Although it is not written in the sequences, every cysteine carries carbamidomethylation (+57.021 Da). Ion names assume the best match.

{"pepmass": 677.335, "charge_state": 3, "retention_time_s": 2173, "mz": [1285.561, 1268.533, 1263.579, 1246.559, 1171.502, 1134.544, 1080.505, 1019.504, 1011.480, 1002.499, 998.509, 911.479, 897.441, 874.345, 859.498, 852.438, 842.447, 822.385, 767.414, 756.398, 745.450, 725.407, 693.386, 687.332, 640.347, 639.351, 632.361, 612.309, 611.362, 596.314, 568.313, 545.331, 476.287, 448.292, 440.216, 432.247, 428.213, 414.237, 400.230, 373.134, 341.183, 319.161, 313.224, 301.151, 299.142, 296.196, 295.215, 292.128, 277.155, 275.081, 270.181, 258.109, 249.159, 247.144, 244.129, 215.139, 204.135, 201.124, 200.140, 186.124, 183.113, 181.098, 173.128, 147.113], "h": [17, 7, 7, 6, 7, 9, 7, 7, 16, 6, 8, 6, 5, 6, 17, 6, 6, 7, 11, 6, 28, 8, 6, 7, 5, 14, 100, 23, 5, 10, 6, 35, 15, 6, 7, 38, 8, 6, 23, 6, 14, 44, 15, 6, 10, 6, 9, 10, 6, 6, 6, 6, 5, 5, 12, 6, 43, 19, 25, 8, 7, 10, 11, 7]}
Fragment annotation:
ion	m/z
y1	147.11
y2	204.14
y3	319.16
y4	432.25
y5	545.33
y6	632.36
y7	745.45
y8	859.50
y9	1019.50
y10	1134.54
y11	1263.58
b2	200.14
b3	313.22
b4	476.29
b5	639.35
b6	767.41
b8	1011.48
b9	1171.50
b10	1285.56
y2-18	186.12
y3-18	301.15
y4-18	414.24
y9-17	1002.50
y11-17	1246.56
y12-18^2+	687.33
b2-17	183.11
b3-18	295.22
b3-17	296.20
b7-17^2+	440.22
b10-17	1268.53
a4	448.29
LS-28 internal	173.13
LS internal	201.12
IY-28 internal	249.16
QE internal	258.11
CN internal	275.08
IY internal	277.16
YQ internal	292.13
QED internal	373.13
KIYY internal	568.31
Peptide: AKIYYQEDCNLSLLDGK [0.99]
Mods: only the fixed ones
Elemental formula: C89H140N22O30S
Source protein: Ketol-acid reductoisomerase (NADP(+)) (ilvC, B0MCX7)
Residues: 7-23
Protein's organism: Anaerostipes caccae
Termini: one end was not made by the enzyme

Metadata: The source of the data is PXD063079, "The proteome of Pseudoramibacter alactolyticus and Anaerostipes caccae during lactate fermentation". Species listed for the study: Anaerostipes caccae and Pseudoramibacter alactolyticus. Sample conditions: material: cells; time: mid-exponential phase. Enzyme: trypsin. Tandem mass spectra were obtained on Q Exactive by means of HCD fragmentation.